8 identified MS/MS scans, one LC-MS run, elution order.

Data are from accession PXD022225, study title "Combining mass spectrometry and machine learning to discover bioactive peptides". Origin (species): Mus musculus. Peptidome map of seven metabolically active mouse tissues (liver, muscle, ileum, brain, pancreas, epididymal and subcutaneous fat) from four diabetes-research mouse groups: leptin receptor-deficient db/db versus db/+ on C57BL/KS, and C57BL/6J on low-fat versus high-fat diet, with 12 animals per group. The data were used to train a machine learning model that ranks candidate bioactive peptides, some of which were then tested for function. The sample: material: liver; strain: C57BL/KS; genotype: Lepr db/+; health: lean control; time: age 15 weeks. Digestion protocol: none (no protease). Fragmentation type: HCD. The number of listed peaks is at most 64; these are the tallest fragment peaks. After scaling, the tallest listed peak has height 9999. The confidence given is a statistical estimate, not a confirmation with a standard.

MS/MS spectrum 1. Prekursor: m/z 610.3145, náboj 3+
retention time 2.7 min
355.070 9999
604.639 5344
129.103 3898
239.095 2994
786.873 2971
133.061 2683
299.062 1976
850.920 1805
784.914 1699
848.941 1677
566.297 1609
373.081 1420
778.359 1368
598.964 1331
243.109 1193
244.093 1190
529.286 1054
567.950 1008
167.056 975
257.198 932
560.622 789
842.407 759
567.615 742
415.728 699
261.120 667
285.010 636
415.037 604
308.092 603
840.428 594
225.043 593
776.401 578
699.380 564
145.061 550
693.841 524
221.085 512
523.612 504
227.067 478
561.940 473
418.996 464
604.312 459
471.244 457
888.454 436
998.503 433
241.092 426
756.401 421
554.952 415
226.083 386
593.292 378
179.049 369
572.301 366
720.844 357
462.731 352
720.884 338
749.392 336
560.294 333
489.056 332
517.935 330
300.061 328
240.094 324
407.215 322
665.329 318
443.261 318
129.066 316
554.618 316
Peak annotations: {"133.061": "y1+ +N", "261.120": "y2+ +Q", "888.454": "y9+", "665.329": "y13++", "693.841": "y14++ +G", "786.873": "y16++ +GE", "850.920": "y17++ +K", "567.615": "y17+++", "257.198": "b2+ +KK", "129.103": "b2++", "443.261": "b4+ +GE", "699.380": "b7+ +GAQ", "407.215": "b8++ +N", "471.244": "b9++ +Q", "998.503": "b10+ +G", "720.884": "b14++", "749.392": "b15++ +G", "784.914": "b16++ +A", "848.941": "b17++ +Q", "243.109": "y2-H2O+", "244.093": "y2-NH3+", "778.359": "y16-NH3++", "842.407": "y17-NH3++", "462.731": "b9-NH3++", "776.401": "b16-NH3++", "840.428": "b17-NH3++", "604.312": "prec-H2O+++", "604.639": "prec-NH3+++", "129.066": "internal GA", "567.950": "y17+++ M+1"}
Peptide call: KKGEGAQNQGKKGEGAQN
Posterior probability: 0.98

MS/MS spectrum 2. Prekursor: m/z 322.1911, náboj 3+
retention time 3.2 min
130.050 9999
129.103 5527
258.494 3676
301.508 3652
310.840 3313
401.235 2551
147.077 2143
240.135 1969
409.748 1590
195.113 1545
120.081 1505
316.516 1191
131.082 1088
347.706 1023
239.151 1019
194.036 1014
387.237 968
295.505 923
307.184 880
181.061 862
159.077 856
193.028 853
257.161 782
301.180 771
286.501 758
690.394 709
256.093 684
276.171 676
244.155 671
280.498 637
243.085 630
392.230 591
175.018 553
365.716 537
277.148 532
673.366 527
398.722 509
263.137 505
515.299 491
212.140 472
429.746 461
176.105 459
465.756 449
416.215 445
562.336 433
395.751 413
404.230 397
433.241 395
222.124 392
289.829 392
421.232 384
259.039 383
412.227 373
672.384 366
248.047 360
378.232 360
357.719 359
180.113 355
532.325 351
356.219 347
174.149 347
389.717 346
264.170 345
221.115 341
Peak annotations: {"147.077": "y1+ +Q", "433.241": "y4+ +KSA", "257.161": "b2+ +KQ", "532.325": "b4+ +KF", "409.748": "b7++ +KSA", "130.050": "y1-NH3+", "416.215": "y4-NH3+", "690.394": "y6-H2O+", "239.151": "b2-H2O+", "240.135": "b2-NH3+", "515.299": "b4-NH3+", "365.716": "b6-NH3++", "401.235": "b7-NH3++", "316.516": "prec-NH3+++", "404.230": "internal QKF", "120.081": "F immonium"}
Peptide call: KQKFKSAQ
Posterior probability: 0.90

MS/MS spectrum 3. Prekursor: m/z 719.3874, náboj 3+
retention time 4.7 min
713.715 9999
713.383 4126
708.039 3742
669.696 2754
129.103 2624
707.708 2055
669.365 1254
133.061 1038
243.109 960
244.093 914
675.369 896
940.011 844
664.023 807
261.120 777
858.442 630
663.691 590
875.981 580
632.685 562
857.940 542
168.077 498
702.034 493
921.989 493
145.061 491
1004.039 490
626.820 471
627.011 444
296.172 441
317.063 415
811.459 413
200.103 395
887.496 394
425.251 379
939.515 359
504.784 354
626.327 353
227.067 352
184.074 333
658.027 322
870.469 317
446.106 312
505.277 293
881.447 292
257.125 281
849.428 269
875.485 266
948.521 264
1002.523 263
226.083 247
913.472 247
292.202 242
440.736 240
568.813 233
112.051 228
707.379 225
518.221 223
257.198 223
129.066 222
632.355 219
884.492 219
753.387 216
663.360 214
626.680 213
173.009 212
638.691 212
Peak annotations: {"133.061": "y1+ +N", "261.120": "y2+ +Q", "518.221": "y5+ +EGA", "887.496": "y8+ +KKI", "1002.523": "y9+ +D", "857.940": "y16++", "921.989": "y17++ +K", "884.492": "b16++", "948.521": "b18++ +GA", "243.109": "y2-H2O+", "244.093": "y2-NH3+", "870.469": "y8-NH3+", "849.428": "y16-NH3++", "913.472": "y17-NH3++", "168.077": "b2-H2O+", "296.172": "b3-H2O+", "425.251": "b4-NH3+", "753.387": "b8-NH3+", "881.447": "b9-NH3+", "440.736": "b9-H2O++", "504.784": "b10-H2O++", "505.277": "b10-NH3++", "568.813": "b11-H2O++", "626.327": "b12-H2O++", "626.820": "b12-NH3++", "811.459": "b15-NH3++", "875.485": "b16-H2O++", "875.981": "b16-NH3++", "939.515": "b18-H2O++", "940.011": "b18-NH3++", "1004.039": "b19-NH3++", "713.383": "prec-H2O+++", "713.715": "prec-NH3+++", "129.066": "internal GA", "200.103": "internal AQ", "257.125": "internal GAQ", "257.198": "internal KK", "858.442": "y16++ M+1"}
Peptide call: QGKKGEAAQKQDKKIEGAQN
Posterior probability: 0.90

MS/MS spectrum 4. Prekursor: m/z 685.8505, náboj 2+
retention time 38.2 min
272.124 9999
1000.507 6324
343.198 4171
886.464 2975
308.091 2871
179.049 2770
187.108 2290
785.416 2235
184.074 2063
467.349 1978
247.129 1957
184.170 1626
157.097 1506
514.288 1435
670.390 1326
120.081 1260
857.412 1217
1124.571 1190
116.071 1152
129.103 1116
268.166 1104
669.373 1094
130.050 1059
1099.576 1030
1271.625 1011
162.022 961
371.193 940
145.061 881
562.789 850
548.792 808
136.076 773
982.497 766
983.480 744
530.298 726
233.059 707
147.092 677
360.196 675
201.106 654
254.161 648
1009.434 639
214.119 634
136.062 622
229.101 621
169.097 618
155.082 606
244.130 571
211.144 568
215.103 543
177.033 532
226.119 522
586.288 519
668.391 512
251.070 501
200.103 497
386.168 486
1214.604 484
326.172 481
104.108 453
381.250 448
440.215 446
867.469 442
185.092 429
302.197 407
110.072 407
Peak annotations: {"247.129": "y2+ +LD", "514.288": "y5+ +PGL", "670.390": "y6+ +R", "785.416": "y7+ +D", "886.464": "y8+ +T", "1000.507": "y9+ +N", "1099.576": "y10+ +V", "1214.604": "y11+ +D", "1271.625": "y12+ +G", "157.097": "b2+ +VG", "272.124": "b3+ +D", "371.193": "b4+ +V", "586.288": "b6+ +NT", "857.412": "b8+ +DR", "1124.571": "b11+ +PGL", "562.789": "b11++", "982.497": "y9-H2O+", "983.480": "y9-NH3+", "129.103": "a2+", "244.130": "a3+", "343.198": "a4+", "155.082": "internal PG", "187.108": "internal DV-CO", "214.119": "internal VN", "215.103": "internal DV", "254.161": "internal RP", "268.166": "internal PGL", "381.250": "internal PGLL", "386.168": "internal GDVN"}
Peptide call: VGDVNTDRPGLLD
Posterior probability: 0.99

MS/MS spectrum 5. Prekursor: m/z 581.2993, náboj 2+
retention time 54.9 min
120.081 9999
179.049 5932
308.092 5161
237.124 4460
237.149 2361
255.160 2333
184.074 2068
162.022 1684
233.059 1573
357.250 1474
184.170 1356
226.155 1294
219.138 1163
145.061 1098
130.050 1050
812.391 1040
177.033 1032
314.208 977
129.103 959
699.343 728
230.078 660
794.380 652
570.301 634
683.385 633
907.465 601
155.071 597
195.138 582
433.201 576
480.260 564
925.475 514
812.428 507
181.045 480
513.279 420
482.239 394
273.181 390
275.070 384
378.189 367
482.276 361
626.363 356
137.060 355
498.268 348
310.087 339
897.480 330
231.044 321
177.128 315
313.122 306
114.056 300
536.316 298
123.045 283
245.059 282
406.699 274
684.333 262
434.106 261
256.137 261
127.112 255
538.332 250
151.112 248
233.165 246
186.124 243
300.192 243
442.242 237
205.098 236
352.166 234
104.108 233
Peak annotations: {"237.124": "y2+ +FA", "114.056": "b1+ +[Acetyl]-A", "684.333": "b8+", "378.189": "b9++ +A", "812.391": "b10+ +G", "406.699": "b10++", "925.475": "b11+ +L", "794.380": "b10-H2O+", "907.465": "b11-H2O+", "897.480": "a11+", "120.081": "F immonium"}
Peptide call: [Acetyl]-AEGKAGGAAGLFA
Posterior probability: 0.90

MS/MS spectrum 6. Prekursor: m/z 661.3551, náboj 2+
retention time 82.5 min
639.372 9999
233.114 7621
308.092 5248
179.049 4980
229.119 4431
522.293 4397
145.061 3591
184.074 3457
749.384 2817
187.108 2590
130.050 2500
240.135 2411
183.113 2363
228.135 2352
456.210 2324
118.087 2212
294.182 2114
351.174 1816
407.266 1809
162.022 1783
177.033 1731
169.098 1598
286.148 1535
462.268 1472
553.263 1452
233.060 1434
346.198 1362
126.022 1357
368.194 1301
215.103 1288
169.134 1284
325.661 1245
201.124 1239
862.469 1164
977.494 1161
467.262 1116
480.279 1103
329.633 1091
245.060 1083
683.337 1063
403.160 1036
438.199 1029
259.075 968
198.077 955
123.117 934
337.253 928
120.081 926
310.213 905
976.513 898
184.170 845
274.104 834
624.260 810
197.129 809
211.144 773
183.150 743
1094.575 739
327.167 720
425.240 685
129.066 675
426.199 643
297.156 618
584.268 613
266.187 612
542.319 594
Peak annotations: {"118.087": "y1+ +V", "233.114": "y2+ +D", "346.198": "y3+ +L", "542.319": "y5+ +PV", "639.372": "y6+ +P", "1094.575": "y11+", "129.066": "b2+ +GA", "228.135": "b3+ +V", "467.262": "b6+ +PAA", "683.337": "b8+ +SE", "976.513": "b11+ +PPV", "215.103": "y2-H2O+", "240.135": "internal PAA", "294.182": "internal PPV", "310.213": "internal PVL", "327.167": "internal PAAS", "407.266": "internal PPVL", "425.240": "internal PVLD", "456.210": "internal PAASE", "522.293": "internal PPVLD", "553.263": "internal PAASEP"}
Peptide call: GAVPAASEPPVLDV
Posterior probability: 0.99

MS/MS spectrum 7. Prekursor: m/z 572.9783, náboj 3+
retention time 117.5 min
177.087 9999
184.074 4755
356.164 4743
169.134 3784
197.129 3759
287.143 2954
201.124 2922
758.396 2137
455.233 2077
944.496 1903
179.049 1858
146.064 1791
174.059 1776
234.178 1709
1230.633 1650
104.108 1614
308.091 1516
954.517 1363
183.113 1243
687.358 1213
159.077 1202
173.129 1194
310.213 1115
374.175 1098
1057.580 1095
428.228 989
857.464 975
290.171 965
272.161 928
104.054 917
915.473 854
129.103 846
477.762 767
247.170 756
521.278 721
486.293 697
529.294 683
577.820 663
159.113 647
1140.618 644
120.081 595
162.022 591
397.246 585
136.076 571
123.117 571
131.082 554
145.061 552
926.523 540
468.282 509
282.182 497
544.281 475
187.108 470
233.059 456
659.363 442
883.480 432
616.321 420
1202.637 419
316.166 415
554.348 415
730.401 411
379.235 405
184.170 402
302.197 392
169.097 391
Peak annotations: {"486.293": "y5+", "159.077": "b2+ +SA", "272.161": "b3+ +I", "857.464": "b8+", "944.496": "b9+ +S", "1057.580": "b10+ +L", "468.282": "y5-H2O+", "131.082": "a2+"}
Peptide call: SAIIASWQSLSSLSGPL
Posterior probability: 0.90

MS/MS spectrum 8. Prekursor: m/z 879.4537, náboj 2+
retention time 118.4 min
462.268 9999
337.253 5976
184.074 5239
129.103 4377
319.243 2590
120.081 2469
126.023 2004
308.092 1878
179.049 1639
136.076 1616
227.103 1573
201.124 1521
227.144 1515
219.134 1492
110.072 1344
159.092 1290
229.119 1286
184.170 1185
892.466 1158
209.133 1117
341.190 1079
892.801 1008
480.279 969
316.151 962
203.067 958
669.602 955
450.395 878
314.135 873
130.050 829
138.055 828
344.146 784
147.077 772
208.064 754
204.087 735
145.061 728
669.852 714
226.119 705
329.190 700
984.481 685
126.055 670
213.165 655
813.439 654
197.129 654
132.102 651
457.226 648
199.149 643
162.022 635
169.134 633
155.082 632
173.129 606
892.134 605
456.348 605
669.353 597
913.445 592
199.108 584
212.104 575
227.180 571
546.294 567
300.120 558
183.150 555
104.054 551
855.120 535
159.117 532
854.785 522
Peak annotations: {"132.102": "y1+ +L", "219.134": "y2+ +S", "227.103": "b2+ +PE", "314.135": "b3+ +S", "913.445": "b9+", "984.481": "b10+ +A", "201.124": "y2-H2O+", "316.151": "y3-H2O+", "199.108": "a2+", "120.081": "F immonium"}
Peptide call: PESFLGPNAALVDLDSL
Posterior probability: 0.90